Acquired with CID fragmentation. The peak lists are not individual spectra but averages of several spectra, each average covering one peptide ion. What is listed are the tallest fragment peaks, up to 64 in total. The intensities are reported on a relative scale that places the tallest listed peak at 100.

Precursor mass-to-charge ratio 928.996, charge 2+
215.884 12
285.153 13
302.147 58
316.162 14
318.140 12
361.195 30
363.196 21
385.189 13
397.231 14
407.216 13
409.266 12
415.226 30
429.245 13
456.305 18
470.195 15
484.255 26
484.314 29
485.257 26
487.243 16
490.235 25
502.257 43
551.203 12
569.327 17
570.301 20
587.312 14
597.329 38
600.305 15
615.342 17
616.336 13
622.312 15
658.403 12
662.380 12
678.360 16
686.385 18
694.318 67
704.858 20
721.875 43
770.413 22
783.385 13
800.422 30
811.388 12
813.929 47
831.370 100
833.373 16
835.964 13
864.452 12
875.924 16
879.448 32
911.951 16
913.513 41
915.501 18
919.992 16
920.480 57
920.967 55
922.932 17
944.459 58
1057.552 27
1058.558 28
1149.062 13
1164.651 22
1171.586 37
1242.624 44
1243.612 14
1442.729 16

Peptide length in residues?
Number of residues: 16.

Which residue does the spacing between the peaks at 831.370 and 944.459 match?
Gap: 113.089 | Match: leucine or isoleucine (L/I) | Residue mass: 113.084

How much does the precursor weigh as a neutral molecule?
In daltons, 1855.977, from (m/z − 1.00728) × 2.

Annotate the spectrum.
361.195: y(2) +WR
490.235: y(3) +E
694.318: y(5) +GF
831.370: y(6) +H
944.459: y(7) +L
1057.552: y(8) +L
1171.586: y(9) +N
1242.624: y(10) +A
678.360: y(11)++ +L
1442.729: y(12) +S
721.875: y(12)++
813.929: y(14)++ +AL
879.448: y(15)++ +M
302.147: b(3) +VMA
415.226: b(4) +L
502.257: b(5) +S
615.342: b(6) +L
686.385: b(7) +A
800.422: b(8) +N
913.513: b(9) +L
397.231: b(4)-H2O
484.255: b(5)-H2O
597.329: b(6)-H2O
783.385: b(8)-NH3
919.992: precursor-H2O++
920.480: precursor-NH3++
316.162: internal MAL
616.336: b(6) iso1
920.967: precursor-NH3++ iso1
1058.558: y(8) iso1
1243.612: y(10) iso1

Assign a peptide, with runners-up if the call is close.
VMALSLANLLHGFEWR
Confidence: 0.99
Could also be: -

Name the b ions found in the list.
b3, b4, b5, b6, b7, b8 and b9.

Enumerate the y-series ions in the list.
y2, y3, y5, y6, y7, y8, y9, y10, y11, y12, y14 and y15.

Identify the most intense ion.
At m/z 831.370: y(6), corresponding to the last 6 residues (HGFEWR), charge 1+.

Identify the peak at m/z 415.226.
That's b(4) at m/z 415.226, in other words the first 4 residues (VMAL), charge 1+.